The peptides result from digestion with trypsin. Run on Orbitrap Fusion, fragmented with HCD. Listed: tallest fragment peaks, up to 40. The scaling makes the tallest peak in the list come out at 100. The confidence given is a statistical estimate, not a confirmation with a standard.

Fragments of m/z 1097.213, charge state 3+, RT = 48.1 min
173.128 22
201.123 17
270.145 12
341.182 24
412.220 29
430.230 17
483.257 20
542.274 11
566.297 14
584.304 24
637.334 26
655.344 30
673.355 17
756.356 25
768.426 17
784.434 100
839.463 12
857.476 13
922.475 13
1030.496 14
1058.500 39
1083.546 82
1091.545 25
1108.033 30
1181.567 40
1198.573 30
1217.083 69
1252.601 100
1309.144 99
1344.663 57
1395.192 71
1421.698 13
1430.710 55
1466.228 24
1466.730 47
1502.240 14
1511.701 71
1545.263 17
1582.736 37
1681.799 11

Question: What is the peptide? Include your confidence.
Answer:
  SLSAAATAIAAFVGFTEVAPTDDPSDPEGTKPR (99%)

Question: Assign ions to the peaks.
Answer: 173.128 a2; 201.123 b2; 270.145 b3-H2O; 341.182 b4-H2O; 412.220 b5-H2O; 430.230 b5; 483.257 b6-H2O; 542.274 y10^2+; 584.304 b7-H2O; 655.344 b8-H2O; 673.355 b8; 756.356 y14^2+; 768.426 b9-H2O; 784.434 y7; 839.463 b10-H2O; 857.476 b10; 1058.500 y20^2+; 1083.546 y10; 1091.545 prec-NH3^3+; 1108.033 y21^2+; 1181.567 y22^2+; 1198.573 y11; 1217.083 y23^2+; 1252.601 y24^2+; 1309.144 y25^2+; 1344.663 y26^2+; 1395.192 y27^2+; 1421.698 y28-H2O^2+; 1430.710 y28^2+; 1466.228 y29^2+; 1466.730 y29^2+ iso1; 1511.701 y14; 1545.263 y31^2+; 1582.736 y15; 1681.799 y16

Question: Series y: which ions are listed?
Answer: y7, y10, y11, y14, y15, y16, y20, y21, y22, y23, y24, y25, y26, y27, y28, y29 and y31.

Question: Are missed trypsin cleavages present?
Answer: The peptide contains none.

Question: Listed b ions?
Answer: b2, b5, b8 and b10.

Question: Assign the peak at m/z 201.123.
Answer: Peak at m/z 201.123, assigned b2: the first 2 residues (SL), charge 1+.